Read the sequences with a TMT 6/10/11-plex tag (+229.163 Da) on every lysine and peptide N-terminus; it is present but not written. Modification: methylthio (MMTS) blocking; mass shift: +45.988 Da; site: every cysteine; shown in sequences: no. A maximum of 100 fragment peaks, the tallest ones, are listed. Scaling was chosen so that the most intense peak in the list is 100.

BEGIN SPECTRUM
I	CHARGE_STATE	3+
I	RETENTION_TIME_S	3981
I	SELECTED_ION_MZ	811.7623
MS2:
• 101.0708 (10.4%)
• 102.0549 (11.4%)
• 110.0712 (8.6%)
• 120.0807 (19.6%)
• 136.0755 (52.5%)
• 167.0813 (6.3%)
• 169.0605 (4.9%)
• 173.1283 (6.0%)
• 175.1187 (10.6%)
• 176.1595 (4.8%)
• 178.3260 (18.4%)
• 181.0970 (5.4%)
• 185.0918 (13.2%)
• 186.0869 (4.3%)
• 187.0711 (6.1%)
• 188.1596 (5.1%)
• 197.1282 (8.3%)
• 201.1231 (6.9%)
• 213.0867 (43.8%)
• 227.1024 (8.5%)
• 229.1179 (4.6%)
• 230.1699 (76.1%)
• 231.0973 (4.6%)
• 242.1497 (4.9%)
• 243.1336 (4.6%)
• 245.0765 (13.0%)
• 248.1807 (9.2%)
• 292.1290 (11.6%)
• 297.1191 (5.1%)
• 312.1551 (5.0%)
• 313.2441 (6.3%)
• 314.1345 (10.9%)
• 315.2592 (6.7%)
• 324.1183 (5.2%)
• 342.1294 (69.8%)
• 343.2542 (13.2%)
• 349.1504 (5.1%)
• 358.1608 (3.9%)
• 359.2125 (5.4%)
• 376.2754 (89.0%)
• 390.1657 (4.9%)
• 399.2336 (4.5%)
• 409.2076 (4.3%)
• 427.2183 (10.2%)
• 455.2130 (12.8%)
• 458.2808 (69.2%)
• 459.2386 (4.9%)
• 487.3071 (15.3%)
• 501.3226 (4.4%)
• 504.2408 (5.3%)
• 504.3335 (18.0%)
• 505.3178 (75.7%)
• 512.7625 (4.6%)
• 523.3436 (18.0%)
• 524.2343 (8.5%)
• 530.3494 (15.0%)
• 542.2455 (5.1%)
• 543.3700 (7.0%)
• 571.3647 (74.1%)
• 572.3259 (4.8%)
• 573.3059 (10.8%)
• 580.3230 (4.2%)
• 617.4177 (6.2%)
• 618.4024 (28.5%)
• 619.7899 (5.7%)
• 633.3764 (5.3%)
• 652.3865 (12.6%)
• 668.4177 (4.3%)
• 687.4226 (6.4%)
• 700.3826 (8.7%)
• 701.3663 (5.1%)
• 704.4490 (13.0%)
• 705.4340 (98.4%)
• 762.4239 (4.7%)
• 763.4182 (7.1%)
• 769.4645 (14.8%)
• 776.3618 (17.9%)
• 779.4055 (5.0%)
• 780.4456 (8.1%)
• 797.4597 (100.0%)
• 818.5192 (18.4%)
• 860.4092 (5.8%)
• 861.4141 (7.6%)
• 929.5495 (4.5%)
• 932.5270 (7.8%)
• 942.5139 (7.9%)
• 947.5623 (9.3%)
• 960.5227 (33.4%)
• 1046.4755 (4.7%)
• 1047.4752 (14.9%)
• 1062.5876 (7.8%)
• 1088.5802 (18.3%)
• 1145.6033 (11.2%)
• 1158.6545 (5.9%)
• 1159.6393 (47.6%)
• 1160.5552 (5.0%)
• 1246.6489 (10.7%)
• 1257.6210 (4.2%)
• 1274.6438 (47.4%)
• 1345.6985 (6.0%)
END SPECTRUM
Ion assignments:
101.07  immonium Q
102.05  immonium E
136.08  immonium Y
169.06  GE-H2O internal
173.13  IS-CO internal
185.09  PD-CO internal
186.09  QG internal
187.07  GE internal
201.12  IS internal
213.09  PD internal
227.10  PE internal
229.12  DL internal
230.17  intact tag
243.13  EI internal
245.08  DE internal
292.13  YQ internal
315.26  a1
324.12  EPD-H2O internal
342.13  EPD internal
343.25  b1
349.15  YQG internal
358.16  DEI internal
376.28  y1
390.17  PEY internal
455.21  DLPE internal
458.28  b2
487.31  y2-H2O
505.32  y2
542.25  PDEIS internal
543.37  a3
571.36  b3
580.32  y8++
618.40  y3
668.42  b4
687.42  y4-H2O
705.43  y4
769.46  a5
797.46  b5
818.52  y5
929.55  y6-H2O
932.53  a6
942.51  b6-H2O
947.56  y6
960.52  b6
1062.59  y7
1088.58  b7
1145.60  b8
1159.64  y8
1246.65  a9
1257.62  b9-NH3
1274.64  b9
1345.70  y10
Proposed sequence: IDLPEYQGEPDEISIQ(+0.98)K
Est. probability: 98%
Calculated mass: 2432.2728 Da | Intensity explained: 76% | Cleavages seen: 16 of 16 | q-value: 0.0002 | Protein: Inosine triphosphate pyrophosphatase (Itpa, Q9D892) | Position in protein: 40-56 | Organism: Mus musculus | Precursor neutral mass: 2432.265 Da | Residues whose order the peaks leave open: none

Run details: Species: Mus musculus. Recorded for this sample: strain: C57BL/6J; material: quadriceps muscle; extract: TiO2 phosphopeptide enrichment (acetyl-lysine flow-through); sex: female; mixed groups: young, aged, aged + Corylin, pooled reference. Digestion was done with trypsin. The instrument used was Orbitrap Fusion Lumos.